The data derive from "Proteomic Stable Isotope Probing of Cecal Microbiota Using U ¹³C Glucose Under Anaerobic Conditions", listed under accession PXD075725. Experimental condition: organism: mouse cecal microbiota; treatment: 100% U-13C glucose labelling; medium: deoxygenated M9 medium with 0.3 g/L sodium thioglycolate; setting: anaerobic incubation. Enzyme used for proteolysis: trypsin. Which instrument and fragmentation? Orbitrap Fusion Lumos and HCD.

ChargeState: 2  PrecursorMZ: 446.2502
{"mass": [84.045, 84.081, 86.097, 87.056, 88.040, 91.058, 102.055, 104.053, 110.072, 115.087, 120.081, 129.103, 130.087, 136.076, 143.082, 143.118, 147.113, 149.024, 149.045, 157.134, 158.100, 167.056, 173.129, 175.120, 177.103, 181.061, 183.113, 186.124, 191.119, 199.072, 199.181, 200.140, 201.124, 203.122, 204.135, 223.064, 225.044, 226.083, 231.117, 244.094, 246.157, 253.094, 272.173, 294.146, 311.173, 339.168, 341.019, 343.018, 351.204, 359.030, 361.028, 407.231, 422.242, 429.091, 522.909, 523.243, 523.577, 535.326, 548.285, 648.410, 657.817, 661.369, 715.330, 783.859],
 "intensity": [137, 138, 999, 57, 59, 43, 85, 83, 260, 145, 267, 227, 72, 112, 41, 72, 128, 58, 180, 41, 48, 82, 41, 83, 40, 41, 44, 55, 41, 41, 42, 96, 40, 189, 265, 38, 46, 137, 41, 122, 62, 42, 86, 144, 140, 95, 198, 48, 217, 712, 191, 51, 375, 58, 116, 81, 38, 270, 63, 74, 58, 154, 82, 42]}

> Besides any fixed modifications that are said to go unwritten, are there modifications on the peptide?
No reportable modification.

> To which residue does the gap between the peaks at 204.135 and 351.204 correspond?
For a gap of 147.069, the match is phenylalanine (F), with residue mass 147.068.

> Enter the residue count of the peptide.
8 residues long.

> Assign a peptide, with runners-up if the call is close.
ENILAFGK
Probability: 99%
Next best: nothing close

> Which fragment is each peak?
- Imm-L/I, 86.097
- y4, 422.242
- y5, 535.326
- Imm-F, 120.081
- y2, 204.135
- y1-H2O, 129.103
- y3, 351.204
- Imm-K-NH3, 84.081
- b2-H2O, 226.083
- Imm-E-H2O, 84.045
- y1, 147.113
- b2, 244.094
- b3-H2O, 339.168
- a1, 102.055
- y6, 648.410
- y1-NH3, 130.087
- Imm-N, 87.056
- y2-H2O, 186.124

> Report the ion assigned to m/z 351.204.
m/z 351.204 is labelled y3, which refers to the last 3 residues (FGK), charge 1+.

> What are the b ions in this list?
b2.

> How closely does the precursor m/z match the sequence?
Calc. m/z 446.2504, error -0.4 ppm.

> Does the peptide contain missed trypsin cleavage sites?
No.